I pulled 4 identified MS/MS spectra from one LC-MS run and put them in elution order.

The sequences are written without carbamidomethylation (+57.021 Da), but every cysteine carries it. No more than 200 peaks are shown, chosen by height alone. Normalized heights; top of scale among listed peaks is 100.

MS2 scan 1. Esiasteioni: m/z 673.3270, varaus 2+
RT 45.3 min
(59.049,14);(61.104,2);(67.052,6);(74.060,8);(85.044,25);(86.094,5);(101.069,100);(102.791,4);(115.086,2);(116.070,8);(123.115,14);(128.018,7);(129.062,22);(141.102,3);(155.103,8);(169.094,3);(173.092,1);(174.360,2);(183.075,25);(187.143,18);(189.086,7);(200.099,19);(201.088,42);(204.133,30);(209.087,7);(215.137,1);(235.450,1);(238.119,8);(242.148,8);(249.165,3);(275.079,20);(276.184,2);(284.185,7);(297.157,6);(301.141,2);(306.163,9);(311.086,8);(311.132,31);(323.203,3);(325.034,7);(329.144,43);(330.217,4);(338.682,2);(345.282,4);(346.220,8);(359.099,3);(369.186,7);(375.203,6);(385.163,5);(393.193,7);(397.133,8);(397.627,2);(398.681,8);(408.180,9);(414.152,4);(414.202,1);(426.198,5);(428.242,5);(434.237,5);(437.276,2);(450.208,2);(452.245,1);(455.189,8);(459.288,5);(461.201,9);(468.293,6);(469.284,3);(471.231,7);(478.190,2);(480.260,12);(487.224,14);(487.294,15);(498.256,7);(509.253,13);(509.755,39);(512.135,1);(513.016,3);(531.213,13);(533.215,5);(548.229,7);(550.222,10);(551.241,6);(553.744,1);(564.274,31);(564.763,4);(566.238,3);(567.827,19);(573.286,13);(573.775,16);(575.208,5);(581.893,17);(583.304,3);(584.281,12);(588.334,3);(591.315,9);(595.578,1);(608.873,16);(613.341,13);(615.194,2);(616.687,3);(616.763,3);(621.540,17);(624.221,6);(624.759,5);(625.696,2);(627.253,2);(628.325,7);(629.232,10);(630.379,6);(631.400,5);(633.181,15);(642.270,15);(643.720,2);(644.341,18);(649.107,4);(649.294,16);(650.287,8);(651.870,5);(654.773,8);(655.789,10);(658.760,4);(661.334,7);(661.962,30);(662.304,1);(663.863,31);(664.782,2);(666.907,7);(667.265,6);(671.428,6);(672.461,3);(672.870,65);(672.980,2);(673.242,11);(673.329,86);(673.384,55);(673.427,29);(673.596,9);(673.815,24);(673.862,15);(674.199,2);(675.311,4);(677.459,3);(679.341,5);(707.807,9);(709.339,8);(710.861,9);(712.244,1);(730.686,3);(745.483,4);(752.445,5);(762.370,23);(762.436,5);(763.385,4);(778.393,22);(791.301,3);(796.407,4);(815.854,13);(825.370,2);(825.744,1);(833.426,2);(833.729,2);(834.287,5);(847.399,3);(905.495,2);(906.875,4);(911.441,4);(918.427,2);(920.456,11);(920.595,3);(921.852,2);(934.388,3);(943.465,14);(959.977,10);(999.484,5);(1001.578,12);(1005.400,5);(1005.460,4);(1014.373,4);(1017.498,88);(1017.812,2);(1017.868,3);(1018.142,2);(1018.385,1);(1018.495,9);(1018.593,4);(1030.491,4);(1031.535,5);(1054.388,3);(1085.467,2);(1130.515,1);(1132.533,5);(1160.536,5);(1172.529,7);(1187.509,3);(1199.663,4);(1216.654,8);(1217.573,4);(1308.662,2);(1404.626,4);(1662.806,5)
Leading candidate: EAQPSAIVDEMR
Match probability: 99%
Next best: none found
Matched peaks: [(86.09, "imm L/I"), (101.07, "imm Q"), (173.09, "a2"), (183.08, "b2-H2O"), (201.09, "b2"), (297.16, "int(AQP)"), (306.16, "y2"), (311.13, "b3-H2O"), (329.14, "b3"), (408.18, "b4-H2O"), (426.20, "b4"), (509.25, "y9(2+)"), (550.22, "y4"), (564.27, "y10-H2O(2+)"), (564.76, "y10-NH3(2+)"), (573.29, "y10(2+)"), (583.30, "int(PSAIVD)"), (649.29, "y5"), (679.34, "b7-H2O"), (762.37, "y6"), (778.39, "b8-H2O"), (796.41, "b8"), (833.43, "y7"), (911.44, "b9"), (920.46, "y8"), (999.48, "y9-H2O"), (1017.50, "y9")]

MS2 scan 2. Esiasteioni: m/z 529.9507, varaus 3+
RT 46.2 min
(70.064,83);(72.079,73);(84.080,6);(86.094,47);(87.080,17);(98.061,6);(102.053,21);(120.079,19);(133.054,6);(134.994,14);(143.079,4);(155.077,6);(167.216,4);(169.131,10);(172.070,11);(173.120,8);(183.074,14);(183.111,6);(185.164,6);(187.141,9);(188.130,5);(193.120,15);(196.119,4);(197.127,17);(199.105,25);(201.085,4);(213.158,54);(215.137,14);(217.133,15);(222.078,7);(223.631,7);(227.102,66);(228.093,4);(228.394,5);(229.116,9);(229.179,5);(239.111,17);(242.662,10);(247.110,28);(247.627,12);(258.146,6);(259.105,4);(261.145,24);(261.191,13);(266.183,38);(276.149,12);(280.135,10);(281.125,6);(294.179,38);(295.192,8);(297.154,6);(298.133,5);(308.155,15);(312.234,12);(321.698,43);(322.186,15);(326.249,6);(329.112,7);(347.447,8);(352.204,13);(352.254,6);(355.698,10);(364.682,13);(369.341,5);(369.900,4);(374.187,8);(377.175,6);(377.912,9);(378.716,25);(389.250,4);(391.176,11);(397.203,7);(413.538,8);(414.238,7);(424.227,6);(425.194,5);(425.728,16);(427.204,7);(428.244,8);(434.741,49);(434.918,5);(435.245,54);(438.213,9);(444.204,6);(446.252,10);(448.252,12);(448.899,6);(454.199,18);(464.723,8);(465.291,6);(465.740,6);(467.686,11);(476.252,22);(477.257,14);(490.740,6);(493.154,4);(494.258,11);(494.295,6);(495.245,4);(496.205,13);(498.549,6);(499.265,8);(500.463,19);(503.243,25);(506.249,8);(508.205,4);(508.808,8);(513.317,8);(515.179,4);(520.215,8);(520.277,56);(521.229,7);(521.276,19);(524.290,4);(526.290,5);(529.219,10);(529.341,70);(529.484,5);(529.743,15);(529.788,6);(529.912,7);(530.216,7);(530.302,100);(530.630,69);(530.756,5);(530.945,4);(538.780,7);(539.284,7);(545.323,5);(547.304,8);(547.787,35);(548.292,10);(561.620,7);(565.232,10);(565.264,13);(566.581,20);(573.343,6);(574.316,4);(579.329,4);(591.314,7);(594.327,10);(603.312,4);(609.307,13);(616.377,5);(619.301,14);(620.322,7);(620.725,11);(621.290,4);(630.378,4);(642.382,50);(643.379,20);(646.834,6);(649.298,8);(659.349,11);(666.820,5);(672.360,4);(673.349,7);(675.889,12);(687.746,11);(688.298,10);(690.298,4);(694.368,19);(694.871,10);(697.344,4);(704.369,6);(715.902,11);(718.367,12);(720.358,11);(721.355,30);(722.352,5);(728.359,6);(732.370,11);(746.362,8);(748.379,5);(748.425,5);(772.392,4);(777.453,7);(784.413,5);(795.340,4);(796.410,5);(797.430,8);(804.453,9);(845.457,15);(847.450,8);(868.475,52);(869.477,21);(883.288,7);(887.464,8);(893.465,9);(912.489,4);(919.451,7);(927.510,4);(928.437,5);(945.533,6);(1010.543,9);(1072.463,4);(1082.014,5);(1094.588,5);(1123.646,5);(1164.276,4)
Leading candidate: EAPPVPEPEPVVAEK
Match probability: 90%
Next best: none found
Matched peaks: [(70.06, "imm P"), (72.08, "imm V"), (84.08, "imm K-NH3"), (102.05, "a1"), (183.07, "b2-H2O"), (201.09, "b2"), (223.63, "y4(2+)"), (258.15, "y2-H2O"), (276.15, "y2"), (294.18, "int(PPV)"), (298.13, "b3"), (321.70, "y6(2+)"), (377.18, "b4-H2O"), (425.73, "y8-H2O(2+)"), (428.24, "y4-H2O"), (434.74, "y8(2+)"), (435.25, "y8(2+)+i"), (446.25, "y4"), (476.25, "b5-H2O"), (477.26, "b5-H2O+i"), (490.74, "y9-NH3(2+)"), (494.26, "b5"), (499.27, "y9(2+)"), (520.28, "int(PPVPE)"), (521.28, "int(PPVPE)+i"), (538.78, "y10-H2O(2+)"), (539.28, "y10-H2O(2+)+i"), (545.32, "y5"), (547.79, "y10(2+)"), (548.29, "y10(2+)+i"), (591.31, "b6"), (642.38, "y6"), (643.38, "y6+i"), (694.37, "y13(2+)"), (694.87, "y13(2+)+i"), (720.36, "b7"), (868.48, "y8"), (869.48, "y8+i"), (928.44, "b9-H2O"), (1094.59, "y10")]

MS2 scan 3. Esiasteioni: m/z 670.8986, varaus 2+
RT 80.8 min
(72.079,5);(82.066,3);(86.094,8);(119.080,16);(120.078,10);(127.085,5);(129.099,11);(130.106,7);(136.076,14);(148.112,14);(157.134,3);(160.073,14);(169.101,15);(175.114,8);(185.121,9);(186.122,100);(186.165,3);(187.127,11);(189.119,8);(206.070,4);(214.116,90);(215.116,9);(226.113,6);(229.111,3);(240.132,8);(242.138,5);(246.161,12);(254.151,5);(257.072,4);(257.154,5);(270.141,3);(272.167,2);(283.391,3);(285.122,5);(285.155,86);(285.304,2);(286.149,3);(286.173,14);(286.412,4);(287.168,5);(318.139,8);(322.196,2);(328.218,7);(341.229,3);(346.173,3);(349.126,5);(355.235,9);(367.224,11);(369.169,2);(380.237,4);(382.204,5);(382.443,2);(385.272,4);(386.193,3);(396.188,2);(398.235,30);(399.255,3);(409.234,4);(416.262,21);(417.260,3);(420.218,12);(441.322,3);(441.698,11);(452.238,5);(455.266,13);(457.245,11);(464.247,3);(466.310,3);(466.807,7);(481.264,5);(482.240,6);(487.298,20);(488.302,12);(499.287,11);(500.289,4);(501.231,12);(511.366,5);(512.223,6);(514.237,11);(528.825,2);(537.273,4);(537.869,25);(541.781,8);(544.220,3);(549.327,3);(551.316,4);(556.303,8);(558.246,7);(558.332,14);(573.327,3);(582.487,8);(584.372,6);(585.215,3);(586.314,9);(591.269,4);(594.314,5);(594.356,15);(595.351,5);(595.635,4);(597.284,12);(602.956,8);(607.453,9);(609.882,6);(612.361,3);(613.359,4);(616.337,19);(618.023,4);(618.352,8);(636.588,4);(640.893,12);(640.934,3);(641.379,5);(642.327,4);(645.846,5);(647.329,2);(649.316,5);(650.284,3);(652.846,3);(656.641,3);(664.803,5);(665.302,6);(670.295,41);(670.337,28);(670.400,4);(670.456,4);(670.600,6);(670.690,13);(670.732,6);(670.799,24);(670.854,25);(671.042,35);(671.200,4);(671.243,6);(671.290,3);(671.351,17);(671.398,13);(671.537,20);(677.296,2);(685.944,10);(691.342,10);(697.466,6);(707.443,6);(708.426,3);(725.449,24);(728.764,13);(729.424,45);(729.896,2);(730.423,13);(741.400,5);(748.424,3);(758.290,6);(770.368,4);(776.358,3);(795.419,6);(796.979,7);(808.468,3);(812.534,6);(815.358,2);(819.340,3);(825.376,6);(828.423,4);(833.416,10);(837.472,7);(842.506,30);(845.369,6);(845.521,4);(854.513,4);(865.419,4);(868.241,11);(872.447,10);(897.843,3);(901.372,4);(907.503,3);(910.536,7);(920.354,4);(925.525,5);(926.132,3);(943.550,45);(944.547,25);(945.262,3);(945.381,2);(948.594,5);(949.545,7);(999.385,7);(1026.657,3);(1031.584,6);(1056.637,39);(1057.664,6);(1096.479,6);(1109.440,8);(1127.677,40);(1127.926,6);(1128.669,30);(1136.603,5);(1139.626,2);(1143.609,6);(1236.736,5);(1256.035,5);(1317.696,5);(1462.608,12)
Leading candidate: NVAITLLEAGLAR
Match probability: 99%
Next best: none found
Matched peaks: [(72.08, "imm V"), (86.09, "imm L/I"), (186.12, "a2"), (187.13, "a2+i"), (214.12, "b2"), (285.16, "b3"), (286.17, "int(AIT)"), (341.23, "y3-H2O"), (398.24, "b4"), (399.26, "int(AITL)"), (416.26, "y4"), (487.30, "y5"), (488.30, "y5+i"), (499.29, "b5"), (500.29, "b5+i"), (528.83, "y10(2+)"), (584.37, "a6"), (594.36, "b6-H2O"), (595.35, "b6-NH3"), (612.36, "b6"), (616.34, "y6"), (707.44, "b7-H2O"), (708.43, "b7-NH3"), (725.45, "b7"), (729.42, "y7"), (730.42, "y7+i"), (837.47, "b8-NH3"), (842.51, "y8"), (925.53, "b9"), (943.55, "y9"), (944.55, "y9+i"), (1056.64, "y10"), (1127.68, "y11")]

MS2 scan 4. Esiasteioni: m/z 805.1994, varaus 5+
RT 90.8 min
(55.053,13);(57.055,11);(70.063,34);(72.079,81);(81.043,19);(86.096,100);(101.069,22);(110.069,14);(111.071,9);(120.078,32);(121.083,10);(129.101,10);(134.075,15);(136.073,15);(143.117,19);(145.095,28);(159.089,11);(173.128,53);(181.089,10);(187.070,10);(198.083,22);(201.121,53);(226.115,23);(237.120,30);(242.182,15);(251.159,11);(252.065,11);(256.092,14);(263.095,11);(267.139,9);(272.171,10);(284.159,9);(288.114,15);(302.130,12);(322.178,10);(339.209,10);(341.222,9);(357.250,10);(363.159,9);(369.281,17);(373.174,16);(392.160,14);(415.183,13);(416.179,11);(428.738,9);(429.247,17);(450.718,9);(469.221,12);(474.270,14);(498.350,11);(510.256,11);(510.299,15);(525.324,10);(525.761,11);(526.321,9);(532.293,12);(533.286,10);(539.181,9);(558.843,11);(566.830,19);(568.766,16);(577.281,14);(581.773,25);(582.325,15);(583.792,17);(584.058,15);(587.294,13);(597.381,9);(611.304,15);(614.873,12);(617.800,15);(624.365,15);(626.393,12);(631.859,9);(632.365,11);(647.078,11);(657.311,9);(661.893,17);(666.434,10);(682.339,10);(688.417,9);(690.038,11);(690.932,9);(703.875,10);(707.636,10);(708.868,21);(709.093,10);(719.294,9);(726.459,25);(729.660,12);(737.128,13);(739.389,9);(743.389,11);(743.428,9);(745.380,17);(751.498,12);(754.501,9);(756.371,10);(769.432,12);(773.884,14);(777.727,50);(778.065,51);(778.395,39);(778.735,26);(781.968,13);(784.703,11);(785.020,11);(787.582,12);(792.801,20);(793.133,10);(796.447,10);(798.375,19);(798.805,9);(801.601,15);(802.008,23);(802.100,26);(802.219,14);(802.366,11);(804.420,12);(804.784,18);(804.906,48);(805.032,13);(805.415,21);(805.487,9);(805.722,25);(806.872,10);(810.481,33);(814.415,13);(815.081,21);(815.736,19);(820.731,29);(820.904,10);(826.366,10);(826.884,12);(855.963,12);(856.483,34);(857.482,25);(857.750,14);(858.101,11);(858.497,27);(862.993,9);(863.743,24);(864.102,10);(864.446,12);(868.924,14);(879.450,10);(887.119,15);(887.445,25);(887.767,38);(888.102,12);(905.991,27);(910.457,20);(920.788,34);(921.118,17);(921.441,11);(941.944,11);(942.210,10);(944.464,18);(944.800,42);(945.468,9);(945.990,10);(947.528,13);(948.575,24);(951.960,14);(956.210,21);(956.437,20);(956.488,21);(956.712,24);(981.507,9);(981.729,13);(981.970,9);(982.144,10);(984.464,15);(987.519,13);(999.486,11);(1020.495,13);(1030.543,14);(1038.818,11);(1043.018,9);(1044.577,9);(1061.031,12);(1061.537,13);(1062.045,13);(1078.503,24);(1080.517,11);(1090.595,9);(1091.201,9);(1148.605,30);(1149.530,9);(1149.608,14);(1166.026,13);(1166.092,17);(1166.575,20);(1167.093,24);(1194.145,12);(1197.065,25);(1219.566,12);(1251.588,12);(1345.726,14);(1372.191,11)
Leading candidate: VTGEGDDKYLIATAEQPLCAYHLDDWIHPSQLPIR
Match probability: 90%
Next best: none found
Matched peaks: [(70.06, "imm P"), (72.08, "imm V"), (86.10, "imm L/I"), (101.07, "imm Q"), (110.07, "imm H"), (136.07, "imm Y"), (159.09, "imm W"), (173.13, "a2"), (201.12, "b2"), (373.17, "int(ATAE)"), (416.18, "int(GDDK)"), (474.27, "y8(2+)"), (587.29, "b11-H2O(2+)"), (626.39, "y5"), (682.34, "b13(2+)"), (708.87, "b14-H2O(2+)"), (745.38, "y18(3+)"), (777.73, "y19(3+)"), (778.07, "y19(3+)+i"), (778.40, "y19(3+)+2i"), (778.74, "y19(3+)+3i"), (801.60, "precursor-H2O(5+)"), (802.37, "b8"), (810.48, "y7"), (887.12, "y22(3+)"), (887.77, "b24(3+)"), (888.10, "b24(3+)+i"), (920.79, "y23(3+)"), (921.12, "y23(3+)+i"), (944.46, "y24(3+)"), (944.80, "y24(3+)+i"), (947.53, "y8"), (982.14, "y25(3+)"), (1061.03, "y17(2+)"), (1061.54, "y17(2+)+i"), (1062.05, "y17(2+)+2i"), (1078.50, "b10"), (1166.09, "y19(2+)"), (1372.19, "y23-NH3(2+)")]

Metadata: This one is from Morus alba. Protease for the digest: trypsin. Mass spectrometer: 6550 iFunnel Q-TOF LC/MS. Fragmentation method: CID.